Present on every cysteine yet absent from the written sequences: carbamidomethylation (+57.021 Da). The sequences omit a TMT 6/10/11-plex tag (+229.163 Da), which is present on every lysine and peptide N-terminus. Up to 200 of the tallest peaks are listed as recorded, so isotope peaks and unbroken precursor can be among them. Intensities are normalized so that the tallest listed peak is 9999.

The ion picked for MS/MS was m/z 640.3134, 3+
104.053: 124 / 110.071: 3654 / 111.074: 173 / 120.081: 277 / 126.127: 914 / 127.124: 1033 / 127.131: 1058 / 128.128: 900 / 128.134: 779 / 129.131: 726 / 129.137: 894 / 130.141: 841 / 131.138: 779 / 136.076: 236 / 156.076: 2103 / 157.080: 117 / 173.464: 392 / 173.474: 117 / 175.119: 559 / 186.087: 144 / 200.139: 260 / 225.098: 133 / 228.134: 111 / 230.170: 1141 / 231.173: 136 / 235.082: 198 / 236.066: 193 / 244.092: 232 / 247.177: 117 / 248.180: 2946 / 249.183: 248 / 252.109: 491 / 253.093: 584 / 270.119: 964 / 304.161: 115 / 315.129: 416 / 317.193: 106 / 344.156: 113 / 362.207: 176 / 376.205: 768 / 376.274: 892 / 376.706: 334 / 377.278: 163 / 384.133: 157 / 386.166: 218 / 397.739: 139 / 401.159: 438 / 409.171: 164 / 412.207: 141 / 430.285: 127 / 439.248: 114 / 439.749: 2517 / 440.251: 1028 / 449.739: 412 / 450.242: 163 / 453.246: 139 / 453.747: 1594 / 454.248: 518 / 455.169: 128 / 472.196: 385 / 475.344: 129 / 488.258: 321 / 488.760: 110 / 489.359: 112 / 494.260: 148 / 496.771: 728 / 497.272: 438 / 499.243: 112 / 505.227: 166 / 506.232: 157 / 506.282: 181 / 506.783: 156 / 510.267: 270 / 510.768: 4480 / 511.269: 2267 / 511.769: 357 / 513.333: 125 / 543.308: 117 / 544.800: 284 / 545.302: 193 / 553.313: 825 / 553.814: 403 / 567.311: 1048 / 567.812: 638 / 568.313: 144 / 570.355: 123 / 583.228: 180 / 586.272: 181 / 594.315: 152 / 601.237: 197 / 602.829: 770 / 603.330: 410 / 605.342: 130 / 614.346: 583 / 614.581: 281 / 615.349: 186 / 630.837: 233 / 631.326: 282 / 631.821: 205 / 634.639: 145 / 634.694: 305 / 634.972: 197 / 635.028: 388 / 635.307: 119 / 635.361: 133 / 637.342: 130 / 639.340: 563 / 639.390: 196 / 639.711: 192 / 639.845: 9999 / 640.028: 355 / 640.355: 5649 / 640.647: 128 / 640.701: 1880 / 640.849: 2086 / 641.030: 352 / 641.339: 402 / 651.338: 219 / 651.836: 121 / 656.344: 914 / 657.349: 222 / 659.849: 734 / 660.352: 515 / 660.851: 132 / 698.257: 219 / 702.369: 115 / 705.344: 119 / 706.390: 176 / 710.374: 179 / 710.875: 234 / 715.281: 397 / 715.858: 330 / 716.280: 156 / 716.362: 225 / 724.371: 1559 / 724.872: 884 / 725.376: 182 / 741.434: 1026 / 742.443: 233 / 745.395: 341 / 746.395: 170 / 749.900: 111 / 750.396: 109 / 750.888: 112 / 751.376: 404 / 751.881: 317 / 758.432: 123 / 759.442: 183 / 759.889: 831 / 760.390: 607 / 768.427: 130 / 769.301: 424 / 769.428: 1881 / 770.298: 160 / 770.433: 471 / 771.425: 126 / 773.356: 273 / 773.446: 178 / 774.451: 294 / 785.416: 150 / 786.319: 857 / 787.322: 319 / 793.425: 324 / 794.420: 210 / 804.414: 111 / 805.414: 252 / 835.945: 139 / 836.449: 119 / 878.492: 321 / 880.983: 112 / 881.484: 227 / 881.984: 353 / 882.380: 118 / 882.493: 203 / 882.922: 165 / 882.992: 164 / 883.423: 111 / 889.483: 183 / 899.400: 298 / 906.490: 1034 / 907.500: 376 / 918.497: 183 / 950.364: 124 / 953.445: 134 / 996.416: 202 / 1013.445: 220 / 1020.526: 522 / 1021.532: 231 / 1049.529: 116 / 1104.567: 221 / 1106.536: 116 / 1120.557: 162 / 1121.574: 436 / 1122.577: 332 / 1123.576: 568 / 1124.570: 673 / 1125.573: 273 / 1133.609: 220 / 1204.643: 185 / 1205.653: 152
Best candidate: Q[Ammonia-loss]DISLHNIANEAMNH
Match probability: 0.70
Neutral mass: 1917.918 Da
Ions assigned: 510.768 b(7)(2+), 110.071 imm(H), 511.269 b(7)(2+) 13C, 156.076 y(1), 769.428 b(5), 453.747 b(6)(2+), 724.371 b(11)(2+), 230.170 tag ion, 127.131 tag reporter, 567.311 b(8)(2+), 906.490 b(6), 127.124 tag reporter, 741.434 a(5), 270.119 y(2), 126.127 tag reporter, 656.344 b(4), 128.128 tag reporter, 129.137 tag reporter, 724.872 b(11)(2+) 13C, 786.319 y(7), 130.141 tag reporter, 759.889 b(12)(2+), 128.134 tag reporter, 131.138 tag reporter, 602.829 b(9)(2+), 659.849 b(10)(2+), 129.131 tag reporter, 567.812 b(8)(2+) 13C, 760.390 b(12)(2+) 13C, 253.093 y(2)-NH3, 1020.526 b(7), 454.248 b(6)(2+) 13C, 660.352 b(10)(2+) 13C, 252.109 y(2)-H2O, 770.433 b(5) 13C, 401.159 y(3), 315.129 ANE internal, 603.330 b(9)(2+) 13C, 751.376 b(12)-NH3(2+), 715.281 y(6), 472.196 y(4), 907.500 b(6) 13C, 511.769 b(7)(2+) 13C2, 715.858 b(11)-NH3(2+), 878.492 a(6), 787.322 y(7) 13C, 751.881 b(12)-NH3(2+) 13C, 899.400 y(8), 200.139 NI-CO internal, 742.443 a(5) 13C, 244.092 NE internal, 1021.532 b(7) 13C, 716.362 b(11)-NH3(2+) 13C, 657.349 b(4) 13C, 1013.445 y(9), 1133.609 b(8), 651.338 b(10)-NH3(2+), 698.257 y(6)-NH3, 386.166 ANEA internal, 996.416 y(9)-NH3, 634.972 precursor-NH3(3+) 13C, 601.237 y(5), 1204.643 b(9), 725.376 b(11)(2+) 13C2, 583.228 y(5)-H2O, 111.074 imm(H) 13C, 384.133 y(3)-NH3, 716.280 y(6) 13C, 594.315 b(9)-NH3(2+), 1205.653 b(9) 13C, 634.639 precursor-NH3(3+), 186.087 AN internal, 568.313 b(8)(2+) 13C2, 231.173 tag ion 13C, 660.851 b(10)(2+) 13C2, 455.169 y(4)-NH3, 104.053 imm(M), 651.836 b(10)-NH3(2+) 13C, 635.307 precursor-NH3(3+) 13C2, 882.380 y(8)-NH3, 157.080 y(1) 13C, 750.888 b(12)-H2O(2+), 228.134 NI internal

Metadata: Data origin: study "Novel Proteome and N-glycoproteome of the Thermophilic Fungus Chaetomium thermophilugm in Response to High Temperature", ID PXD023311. Origin (species): Thermochaetoides thermophila. The protease here was trypsin. How were the spectra acquired? On Q Exactive Plus, using HCD.